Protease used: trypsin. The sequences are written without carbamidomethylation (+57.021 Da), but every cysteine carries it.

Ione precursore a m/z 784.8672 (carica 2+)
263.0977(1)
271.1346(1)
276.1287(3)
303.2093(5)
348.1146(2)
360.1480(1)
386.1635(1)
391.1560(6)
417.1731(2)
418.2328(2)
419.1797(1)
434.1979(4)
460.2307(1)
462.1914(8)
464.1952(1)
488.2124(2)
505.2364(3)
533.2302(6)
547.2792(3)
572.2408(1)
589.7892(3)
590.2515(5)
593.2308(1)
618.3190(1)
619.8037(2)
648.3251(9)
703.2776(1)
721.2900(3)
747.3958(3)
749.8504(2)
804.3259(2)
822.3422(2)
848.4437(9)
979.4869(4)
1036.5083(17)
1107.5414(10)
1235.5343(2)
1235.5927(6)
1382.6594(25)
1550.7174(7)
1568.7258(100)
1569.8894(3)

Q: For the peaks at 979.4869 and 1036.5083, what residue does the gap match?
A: The residue matching the gap of 57.0214 is glycine (G), residue mass 57.0215.

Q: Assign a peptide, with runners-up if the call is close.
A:
#1 ADFGAAGMTVTEDRK - 99%

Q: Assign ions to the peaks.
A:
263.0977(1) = internal DF
271.1346(1) = none
276.1287(3) = none
303.2093(5) = y2
348.1146(2) = none
360.1480(1) = none
386.1635(1) = none
391.1560(6) = b4
417.1731(2) = none
418.2328(2) = y3
419.1797(1) = none
434.1979(4) = a5
460.2307(1) = none
462.1914(8) = b5
464.1952(1) = none
488.2124(2) = none
505.2364(3) = a6
533.2302(6) = b6
547.2792(3) = y4
572.2408(1) = b7-H2O
589.7892(3) = y11^2+
590.2515(5) = b7
593.2308(1) = none
618.3190(1) = none
619.8037(2) = none
648.3251(9) = y5
703.2776(1) = b8-H2O
721.2900(3) = b8
747.3958(3) = y6
749.8504(2) = none
804.3259(2) = b9-H2O
822.3422(2) = b9
848.4437(9) = y7
979.4869(4) = y8
1036.5083(17) = y9
1107.5414(10) = y10
1235.5343(2) = none
1235.5927(6) = y12
1382.6594(25) = y13
1550.7174(7) = none
1568.7258(100) = precursor
1569.8894(3) = none